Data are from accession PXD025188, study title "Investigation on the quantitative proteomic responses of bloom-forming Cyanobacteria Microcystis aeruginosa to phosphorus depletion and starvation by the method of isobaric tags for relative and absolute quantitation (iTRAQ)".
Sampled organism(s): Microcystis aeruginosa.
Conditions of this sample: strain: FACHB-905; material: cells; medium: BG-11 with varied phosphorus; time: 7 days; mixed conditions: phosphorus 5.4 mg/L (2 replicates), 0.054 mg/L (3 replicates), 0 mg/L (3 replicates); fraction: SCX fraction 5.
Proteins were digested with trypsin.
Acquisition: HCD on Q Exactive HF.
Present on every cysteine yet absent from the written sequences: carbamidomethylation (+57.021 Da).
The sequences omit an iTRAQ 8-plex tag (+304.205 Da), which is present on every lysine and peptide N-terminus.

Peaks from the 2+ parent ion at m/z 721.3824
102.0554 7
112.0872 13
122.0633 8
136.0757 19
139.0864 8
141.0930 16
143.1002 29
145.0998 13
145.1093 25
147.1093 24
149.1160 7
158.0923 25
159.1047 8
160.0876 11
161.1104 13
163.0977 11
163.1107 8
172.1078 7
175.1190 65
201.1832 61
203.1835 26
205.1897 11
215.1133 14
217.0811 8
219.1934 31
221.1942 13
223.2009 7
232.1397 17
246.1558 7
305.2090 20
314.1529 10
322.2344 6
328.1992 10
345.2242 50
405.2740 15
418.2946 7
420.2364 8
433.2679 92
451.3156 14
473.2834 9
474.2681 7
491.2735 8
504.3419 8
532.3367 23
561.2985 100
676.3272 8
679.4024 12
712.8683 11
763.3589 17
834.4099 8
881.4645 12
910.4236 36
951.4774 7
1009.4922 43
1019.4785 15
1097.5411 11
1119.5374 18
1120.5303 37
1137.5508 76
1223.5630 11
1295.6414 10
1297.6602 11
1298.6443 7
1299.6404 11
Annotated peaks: 175.1190 y1 +R, 232.1397 y2 +G, 345.2242 y3 +I, 474.2681 y4 +E, 561.2985 y5 +S, 676.3272 y6 +D, 763.3589 y7 +S, 910.4236 y8 +F, 1009.4922 y9 +V, 433.2679 b1 +Q, 532.3367 b2 +V, 679.4024 b3 +F, 881.4645 b5 +SD, 1097.5411 b7 +SE, 158.0923 y1-NH3, 215.1133 y2-NH3, 328.1992 y3-NH3, 951.4774 b6-NH3, 405.2740 a1, 504.3419 a2, 712.8683 prec-NH3++, 217.0811 internal SE, 102.0554 imm E, 112.0872 imm R-NH3
Possible sequences:
1) QVFSDSEIGR (99%)
Molecular formula: C55[13C]7H100N17[15N]O21
Monoisotopic mass: 1440.7516 Da
Precursor error: -0.9 ppm
Explained intensity: 48%
Bond coverage: 9 of 9
Protein's organism: Microcystis aeruginosa
Stretches of unproven order: none